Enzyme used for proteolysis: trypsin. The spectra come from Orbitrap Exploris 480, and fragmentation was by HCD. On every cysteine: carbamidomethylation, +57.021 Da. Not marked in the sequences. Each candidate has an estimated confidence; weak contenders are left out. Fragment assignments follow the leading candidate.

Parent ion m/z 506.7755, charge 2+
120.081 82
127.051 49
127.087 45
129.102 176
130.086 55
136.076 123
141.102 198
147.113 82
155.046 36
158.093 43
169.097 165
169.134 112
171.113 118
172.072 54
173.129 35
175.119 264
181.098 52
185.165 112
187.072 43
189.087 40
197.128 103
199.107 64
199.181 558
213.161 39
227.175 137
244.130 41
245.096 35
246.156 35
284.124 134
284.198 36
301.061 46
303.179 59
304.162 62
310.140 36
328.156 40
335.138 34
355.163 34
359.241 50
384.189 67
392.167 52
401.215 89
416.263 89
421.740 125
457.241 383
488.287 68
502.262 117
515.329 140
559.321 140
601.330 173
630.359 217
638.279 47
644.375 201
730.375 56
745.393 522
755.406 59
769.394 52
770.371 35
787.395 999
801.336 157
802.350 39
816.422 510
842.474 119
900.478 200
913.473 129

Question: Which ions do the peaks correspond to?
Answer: {"y8": 816.422, "y9 2+": 457.241, "y1": 175.119, "y6": 630.359, "y5": 559.321, "int PAD": 284.124, "y9": 913.473, "a2": 169.134, "b2": 197.128, "y4": 488.287, "y3": 359.241, "y1-NH3": 158.093, "int PADA": 355.163}

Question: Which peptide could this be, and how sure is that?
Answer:
- VPADAAEALR (99%)

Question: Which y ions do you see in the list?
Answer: y1, y3, y4, y5, y6, y8 and y9.

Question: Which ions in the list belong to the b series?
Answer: b2.